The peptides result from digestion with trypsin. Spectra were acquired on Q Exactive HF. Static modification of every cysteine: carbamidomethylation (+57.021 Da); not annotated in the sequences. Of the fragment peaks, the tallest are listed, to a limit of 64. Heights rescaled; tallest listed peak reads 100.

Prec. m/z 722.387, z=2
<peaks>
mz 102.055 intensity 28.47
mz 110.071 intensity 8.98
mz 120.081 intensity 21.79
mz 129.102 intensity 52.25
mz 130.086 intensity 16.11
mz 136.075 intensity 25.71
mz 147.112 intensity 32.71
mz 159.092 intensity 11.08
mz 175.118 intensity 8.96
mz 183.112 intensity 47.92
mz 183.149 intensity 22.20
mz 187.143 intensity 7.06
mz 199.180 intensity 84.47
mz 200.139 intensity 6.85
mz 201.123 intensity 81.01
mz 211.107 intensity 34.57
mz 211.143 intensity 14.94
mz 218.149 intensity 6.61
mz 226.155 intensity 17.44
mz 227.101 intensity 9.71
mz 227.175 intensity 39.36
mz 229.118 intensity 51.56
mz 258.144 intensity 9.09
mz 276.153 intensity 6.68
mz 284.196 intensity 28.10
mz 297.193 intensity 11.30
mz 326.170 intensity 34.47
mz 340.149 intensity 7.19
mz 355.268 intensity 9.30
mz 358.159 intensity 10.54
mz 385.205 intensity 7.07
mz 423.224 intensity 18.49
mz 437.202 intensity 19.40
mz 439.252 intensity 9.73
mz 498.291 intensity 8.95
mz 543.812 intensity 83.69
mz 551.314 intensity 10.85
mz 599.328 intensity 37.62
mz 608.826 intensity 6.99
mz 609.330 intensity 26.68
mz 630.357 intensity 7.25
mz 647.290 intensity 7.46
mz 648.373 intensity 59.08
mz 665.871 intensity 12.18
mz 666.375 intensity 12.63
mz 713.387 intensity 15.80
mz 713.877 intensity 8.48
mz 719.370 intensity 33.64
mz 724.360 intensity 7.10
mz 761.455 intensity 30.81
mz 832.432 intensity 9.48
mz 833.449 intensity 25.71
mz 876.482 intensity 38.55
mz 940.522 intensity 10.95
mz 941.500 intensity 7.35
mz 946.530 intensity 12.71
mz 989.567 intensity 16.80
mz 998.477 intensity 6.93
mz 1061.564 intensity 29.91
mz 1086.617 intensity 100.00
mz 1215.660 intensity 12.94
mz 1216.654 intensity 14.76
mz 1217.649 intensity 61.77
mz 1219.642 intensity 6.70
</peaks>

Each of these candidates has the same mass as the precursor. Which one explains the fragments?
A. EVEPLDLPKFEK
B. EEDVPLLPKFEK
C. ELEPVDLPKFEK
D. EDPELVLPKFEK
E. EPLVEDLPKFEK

A

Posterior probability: 90%
Peak annotations:
102.055  a1
120.081  imm. F
129.102  y1-H2O
130.086  y1-NH3
147.112  y1
183.149  PL-CO internal
201.123  a2
211.107  b2-H2O
211.143  PL internal
226.155  PK internal
227.101  EP internal
229.118  b2
258.144  y2-H2O
276.153  y2
326.170  VEP internal
340.149  b3-H2O
358.159  b3
423.224  y3
437.202  b4-H2O
439.252  VEPL internal
543.812  y9^2+
551.314  y4
599.328  y10-H2O^2+
630.357  y5-H2O
648.373  y5
713.387  precursor-H2O^2+
713.877  precursor-NH3^2+
761.455  y6
876.482  y7
989.567  y8
1086.617  y9
1215.660  y10
1216.654  y10 isotope